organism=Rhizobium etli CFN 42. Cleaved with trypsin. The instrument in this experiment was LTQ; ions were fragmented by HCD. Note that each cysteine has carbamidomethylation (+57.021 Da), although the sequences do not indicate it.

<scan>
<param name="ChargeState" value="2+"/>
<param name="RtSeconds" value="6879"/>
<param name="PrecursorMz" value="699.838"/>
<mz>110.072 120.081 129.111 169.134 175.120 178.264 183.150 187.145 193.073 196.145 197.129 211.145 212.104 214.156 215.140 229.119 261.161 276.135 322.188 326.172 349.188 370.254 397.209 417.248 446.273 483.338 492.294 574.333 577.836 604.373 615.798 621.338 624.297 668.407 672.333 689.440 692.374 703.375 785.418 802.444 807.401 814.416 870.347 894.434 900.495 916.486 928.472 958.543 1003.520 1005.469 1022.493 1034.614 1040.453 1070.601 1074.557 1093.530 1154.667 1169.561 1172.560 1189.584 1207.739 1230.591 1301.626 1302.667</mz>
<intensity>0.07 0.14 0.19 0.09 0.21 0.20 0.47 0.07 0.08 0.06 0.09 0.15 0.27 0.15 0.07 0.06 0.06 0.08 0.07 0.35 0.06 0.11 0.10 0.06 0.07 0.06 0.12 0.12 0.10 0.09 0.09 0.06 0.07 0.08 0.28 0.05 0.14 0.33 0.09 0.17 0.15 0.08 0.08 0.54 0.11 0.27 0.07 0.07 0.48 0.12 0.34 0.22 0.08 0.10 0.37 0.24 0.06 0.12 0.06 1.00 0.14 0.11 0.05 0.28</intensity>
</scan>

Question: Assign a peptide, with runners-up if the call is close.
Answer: GTAFQSDAEGIFR
Assignment confidence: 99%

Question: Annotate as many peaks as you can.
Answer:
- imm. F, 120.08
- y1, 175.12
- b3-18, 212.10
- y2, 322.19
- y4, 492.29
- y5, 621.34
- y6, 692.37
- y7, 807.40
- y8, 894.43
- y9-17, 1005.47
- y9, 1022.49
- y10, 1169.56

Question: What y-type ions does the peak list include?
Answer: y1, y2, y4, y5, y6, y7, y8, y9 and y10.